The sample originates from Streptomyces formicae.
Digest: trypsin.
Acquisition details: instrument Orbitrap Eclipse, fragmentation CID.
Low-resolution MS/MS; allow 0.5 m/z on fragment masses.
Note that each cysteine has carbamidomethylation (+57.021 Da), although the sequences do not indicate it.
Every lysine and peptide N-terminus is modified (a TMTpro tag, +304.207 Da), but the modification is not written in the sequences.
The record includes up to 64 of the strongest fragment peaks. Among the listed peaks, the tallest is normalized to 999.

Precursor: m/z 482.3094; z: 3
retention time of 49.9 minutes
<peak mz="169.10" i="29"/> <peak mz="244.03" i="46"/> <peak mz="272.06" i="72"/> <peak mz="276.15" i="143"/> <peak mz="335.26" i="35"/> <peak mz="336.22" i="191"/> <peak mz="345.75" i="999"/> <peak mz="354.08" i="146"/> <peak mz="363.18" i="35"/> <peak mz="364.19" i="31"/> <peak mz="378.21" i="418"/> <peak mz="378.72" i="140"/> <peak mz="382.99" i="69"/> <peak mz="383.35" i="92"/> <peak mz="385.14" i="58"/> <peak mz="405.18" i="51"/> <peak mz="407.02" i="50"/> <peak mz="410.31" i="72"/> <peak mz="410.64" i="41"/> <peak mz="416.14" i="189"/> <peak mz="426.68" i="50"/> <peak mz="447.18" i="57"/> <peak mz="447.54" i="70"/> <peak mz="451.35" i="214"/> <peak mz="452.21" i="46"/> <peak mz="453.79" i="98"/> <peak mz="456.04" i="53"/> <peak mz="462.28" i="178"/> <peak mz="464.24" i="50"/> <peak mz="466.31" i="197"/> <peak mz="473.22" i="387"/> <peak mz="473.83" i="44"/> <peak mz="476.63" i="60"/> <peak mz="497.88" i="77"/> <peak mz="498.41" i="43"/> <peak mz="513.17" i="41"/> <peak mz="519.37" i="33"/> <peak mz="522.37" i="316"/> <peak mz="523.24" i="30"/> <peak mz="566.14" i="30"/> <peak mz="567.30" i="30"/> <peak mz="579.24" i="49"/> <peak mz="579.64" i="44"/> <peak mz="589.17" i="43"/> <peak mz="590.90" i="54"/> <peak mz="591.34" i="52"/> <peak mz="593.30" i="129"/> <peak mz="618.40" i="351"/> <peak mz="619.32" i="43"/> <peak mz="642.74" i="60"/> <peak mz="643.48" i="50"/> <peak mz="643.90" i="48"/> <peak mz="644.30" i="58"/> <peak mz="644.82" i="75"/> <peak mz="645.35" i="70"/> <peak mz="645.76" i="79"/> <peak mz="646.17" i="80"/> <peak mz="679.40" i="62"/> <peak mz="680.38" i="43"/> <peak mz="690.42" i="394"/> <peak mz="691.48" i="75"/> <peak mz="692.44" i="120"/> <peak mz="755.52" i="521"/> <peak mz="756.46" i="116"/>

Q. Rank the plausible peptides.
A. TLVHPAAK 99%

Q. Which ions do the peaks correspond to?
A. 345.75 [y4^2], 378.72 [b4^2], 451.35 [y1], 452.21 [y1 iso1], 462.28 [b6^2], 497.88 [b7^2], 519.37 [b2], 522.37 [y2], 523.24 [y2 iso1], 593.30 [y3], 618.40 [b3], 619.32 [b3 iso1], 690.42 [y4], 691.48 [y4 iso1], 755.52 [b4], 756.46 [b4 iso1]

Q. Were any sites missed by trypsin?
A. Zero missed sites.

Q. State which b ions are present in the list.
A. b2, b3, b4, b6 and b7.